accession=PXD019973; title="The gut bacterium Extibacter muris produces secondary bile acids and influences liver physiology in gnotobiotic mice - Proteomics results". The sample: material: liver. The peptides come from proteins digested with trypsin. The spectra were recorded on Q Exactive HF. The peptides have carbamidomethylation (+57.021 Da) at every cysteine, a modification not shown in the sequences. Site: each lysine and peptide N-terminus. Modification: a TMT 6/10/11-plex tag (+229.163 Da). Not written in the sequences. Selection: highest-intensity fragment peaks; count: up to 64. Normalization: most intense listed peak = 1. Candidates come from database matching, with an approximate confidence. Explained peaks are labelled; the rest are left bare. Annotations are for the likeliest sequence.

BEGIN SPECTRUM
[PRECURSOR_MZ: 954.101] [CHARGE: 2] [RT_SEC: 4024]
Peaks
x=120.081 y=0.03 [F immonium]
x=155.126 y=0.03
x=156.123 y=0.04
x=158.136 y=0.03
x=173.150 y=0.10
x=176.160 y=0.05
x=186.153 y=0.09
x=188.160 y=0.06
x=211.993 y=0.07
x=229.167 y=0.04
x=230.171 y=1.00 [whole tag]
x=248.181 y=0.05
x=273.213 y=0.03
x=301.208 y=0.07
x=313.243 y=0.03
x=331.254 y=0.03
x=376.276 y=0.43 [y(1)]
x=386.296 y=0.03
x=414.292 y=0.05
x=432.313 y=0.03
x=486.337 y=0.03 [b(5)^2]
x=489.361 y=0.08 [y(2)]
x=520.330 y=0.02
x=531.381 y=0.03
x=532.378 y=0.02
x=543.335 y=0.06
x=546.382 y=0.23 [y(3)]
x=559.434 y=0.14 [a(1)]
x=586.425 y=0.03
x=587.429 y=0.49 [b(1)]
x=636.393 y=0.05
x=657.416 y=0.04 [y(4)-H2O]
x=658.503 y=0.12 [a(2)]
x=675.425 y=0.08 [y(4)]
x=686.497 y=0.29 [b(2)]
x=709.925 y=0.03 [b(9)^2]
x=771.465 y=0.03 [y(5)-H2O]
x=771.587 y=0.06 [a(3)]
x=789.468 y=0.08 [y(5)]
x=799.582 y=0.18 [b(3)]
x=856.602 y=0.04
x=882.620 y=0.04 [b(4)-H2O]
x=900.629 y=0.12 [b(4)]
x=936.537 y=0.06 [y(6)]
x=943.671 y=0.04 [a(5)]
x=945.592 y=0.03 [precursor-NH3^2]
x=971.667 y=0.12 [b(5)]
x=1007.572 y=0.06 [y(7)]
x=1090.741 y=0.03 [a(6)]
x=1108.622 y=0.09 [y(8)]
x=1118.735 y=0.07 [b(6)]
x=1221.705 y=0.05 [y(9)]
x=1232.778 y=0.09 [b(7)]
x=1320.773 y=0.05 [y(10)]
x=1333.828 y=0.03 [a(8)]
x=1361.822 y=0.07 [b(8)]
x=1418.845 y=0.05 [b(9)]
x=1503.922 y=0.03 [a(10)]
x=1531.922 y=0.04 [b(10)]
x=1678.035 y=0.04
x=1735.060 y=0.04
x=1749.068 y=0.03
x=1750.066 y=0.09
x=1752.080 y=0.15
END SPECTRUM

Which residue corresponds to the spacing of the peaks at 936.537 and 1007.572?
The observed gap, 71.035, agrees with the residue mass of alanine (A), 71.037.

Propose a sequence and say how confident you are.
KVITAFNEGLK (0.99)

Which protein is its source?
Hemoglobin subunit beta-2 (Hbb-b2, P02089), residues 67 to 77; the same sequence is also encoded elsewhere (other genes: 1).

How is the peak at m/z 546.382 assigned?
It is y(3) at m/z 546.382: the last 3 residues (GLK), charge 1+.

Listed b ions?
b1, b2, b3, b4, b5, b6, b7, b8, b9 and b10.

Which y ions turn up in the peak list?
y1, y2, y3, y4, y5, y6, y7, y8, y9 and y10.